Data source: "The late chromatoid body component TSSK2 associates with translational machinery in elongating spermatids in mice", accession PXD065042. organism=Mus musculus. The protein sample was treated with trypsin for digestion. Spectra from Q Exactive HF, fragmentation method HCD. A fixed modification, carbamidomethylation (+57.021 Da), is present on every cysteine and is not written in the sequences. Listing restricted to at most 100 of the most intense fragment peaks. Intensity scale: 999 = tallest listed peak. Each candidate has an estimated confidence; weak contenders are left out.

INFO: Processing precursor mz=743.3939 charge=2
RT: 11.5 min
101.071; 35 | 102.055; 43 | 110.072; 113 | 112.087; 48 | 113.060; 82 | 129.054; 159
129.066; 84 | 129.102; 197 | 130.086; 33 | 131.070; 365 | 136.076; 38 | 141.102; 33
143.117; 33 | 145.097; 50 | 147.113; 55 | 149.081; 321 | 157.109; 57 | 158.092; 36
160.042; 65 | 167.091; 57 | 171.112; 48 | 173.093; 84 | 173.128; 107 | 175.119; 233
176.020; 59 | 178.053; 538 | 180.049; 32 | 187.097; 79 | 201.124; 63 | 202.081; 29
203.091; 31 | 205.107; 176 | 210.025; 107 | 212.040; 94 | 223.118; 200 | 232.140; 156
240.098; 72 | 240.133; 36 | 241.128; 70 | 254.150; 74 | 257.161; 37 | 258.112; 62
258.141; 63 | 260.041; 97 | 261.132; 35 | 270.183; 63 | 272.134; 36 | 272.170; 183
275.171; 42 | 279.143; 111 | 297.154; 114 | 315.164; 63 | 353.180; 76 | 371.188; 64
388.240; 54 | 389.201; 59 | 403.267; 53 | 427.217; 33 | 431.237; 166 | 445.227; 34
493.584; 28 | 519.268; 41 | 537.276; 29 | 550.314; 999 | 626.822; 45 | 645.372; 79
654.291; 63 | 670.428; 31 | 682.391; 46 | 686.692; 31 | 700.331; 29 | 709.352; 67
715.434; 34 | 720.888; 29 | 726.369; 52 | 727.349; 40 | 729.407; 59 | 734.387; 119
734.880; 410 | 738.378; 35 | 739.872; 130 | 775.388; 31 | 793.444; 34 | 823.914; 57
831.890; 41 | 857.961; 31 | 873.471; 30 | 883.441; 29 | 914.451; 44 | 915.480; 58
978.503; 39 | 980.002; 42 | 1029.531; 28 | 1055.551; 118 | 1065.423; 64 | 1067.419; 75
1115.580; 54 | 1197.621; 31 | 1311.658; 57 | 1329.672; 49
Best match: RLQGSSLPSEAANR
Match probability: 90%
Modified residues: none; Elemental formula: C60H104N22O22; Calculated mass: 1484.7696 Da; Precursor mass error: +2.5 ppm; Explained intensity: 17%; Backbone bonds with an ion: 4 of 13; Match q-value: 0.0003; Source protein: Trafficking protein particle complex subunit 9 (Trappc9, Q3U0M1); Protein positions: 270-283; Protein's organism: Mus musculus; Neutral mass: 1484.773 Da
Fragment matches:
101.07	imm Q
102.06	imm E
112.09	imm R-NH3
157.11	y1-H2O
158.09	y1-NH3
175.12	y1
272.13	y2-NH3
431.24	y4
519.27	b10-H2O++
734.39	parent-H2O++
734.88	parent-NH3++
1055.55	b10
1197.62	b12
1311.66	b13
1329.67	y13